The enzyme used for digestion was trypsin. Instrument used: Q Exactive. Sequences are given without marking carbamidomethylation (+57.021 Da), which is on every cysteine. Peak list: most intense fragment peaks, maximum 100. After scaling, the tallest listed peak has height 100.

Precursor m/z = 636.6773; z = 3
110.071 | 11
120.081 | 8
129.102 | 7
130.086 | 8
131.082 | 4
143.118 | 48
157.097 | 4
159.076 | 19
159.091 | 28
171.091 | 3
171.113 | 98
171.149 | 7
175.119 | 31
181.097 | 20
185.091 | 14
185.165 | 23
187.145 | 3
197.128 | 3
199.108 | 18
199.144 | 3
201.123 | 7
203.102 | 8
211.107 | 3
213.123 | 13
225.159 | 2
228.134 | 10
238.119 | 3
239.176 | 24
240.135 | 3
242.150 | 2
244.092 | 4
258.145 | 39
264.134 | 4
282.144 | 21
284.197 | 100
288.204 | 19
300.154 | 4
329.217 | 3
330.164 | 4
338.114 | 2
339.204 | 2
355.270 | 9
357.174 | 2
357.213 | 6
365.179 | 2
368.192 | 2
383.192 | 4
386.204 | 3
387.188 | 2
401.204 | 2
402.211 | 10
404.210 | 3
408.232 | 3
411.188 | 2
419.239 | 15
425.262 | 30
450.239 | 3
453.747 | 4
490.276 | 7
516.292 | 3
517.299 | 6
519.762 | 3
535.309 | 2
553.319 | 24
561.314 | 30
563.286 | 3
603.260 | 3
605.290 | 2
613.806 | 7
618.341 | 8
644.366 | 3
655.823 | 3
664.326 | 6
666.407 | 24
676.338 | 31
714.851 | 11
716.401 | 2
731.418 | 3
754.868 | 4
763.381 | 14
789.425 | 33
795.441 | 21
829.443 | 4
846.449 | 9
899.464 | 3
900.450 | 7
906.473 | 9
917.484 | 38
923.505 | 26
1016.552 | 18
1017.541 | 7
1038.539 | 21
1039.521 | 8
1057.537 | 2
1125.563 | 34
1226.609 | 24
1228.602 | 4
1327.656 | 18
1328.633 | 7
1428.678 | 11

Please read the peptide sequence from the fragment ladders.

The precursor m/z of 636.6773 at charge 3+ translates to a neutral mass of 1907.010 Da.

y series, read from the C-terminus, starting from water plus a proton (19.018):
y1 175.119: +156.101 = R
y2 288.204: +113.085 = L/I
y3 425.262: +137.058 = H
y4 553.319: +128.057 = Q
y5 666.407: +113.088 = L/I
y6 795.441: +129.034 = E
y7 923.505: +128.064 = Q
y8 1038.539: +115.034 = D
y9 1125.563: +87.024 = S
y10 1226.609: +101.046 = T
y11 1327.656: +101.047 = T
From the last y ion to the intact peptide (MH+): 580.36 = a gap that this step does not resolve

b-ion series, N-terminus onward, starting at 1.007 (a proton):
b2 171.113: +170.106 = a gap that could be A + V, or G + L/I
b3 284.197: +113.084 = L/I

From b 284.197, y 1327.656 and the neutral mass: 297.17 = a gap that this step does not resolve

Together the steps give [170.106]L[297.17]TTSDQELQHLR, with each open stretch written as its mass. I and L are not distinguished.

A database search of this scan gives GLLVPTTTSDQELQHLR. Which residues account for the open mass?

170.106 = GL (calculated 170.106)
297.17 = VPT (calculated 297.169)
Calculated mass 1907.011 Da; observed 1907.010 Da.

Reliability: confident, 99%
Fragment ions: y1 = 175.119; y2 = 288.204; y3 = 425.262; y4 = 553.319; y5 = 666.407; y6 = 795.441; y7 = 923.505; y8 = 1038.539; y8++ = 519.762; y9 = 1125.563; y9++ = 563.286; y10 = 1226.609; y10++ = 613.806; y11 = 1327.656; y11++ = 664.326; y12++ = 714.851; y13++ = 763.381; b2 = 171.113; b3 = 284.197; y3-NH3 = 408.232; y4-H2O = 535.309; y7-NH3 = 906.473; y7-NH3++ = 453.747; y10-NH3++ = 605.290; y11-NH3++ = 655.823; y13-NH3++ = 754.868; y16-NH3++ = 917.484; a2 = 143.118; internal PT-H2O = 181.097; internal TT-H2O = 185.091; internal VP = 197.128; internal PT = 199.108; internal TT = 203.102; internal LQ = 242.150; internal DQ = 244.092; internal PTT-H2O = 282.144; internal PTT = 300.154; internal PTTT = 401.204; internal PTTTSD = 603.260; imm H = 110.071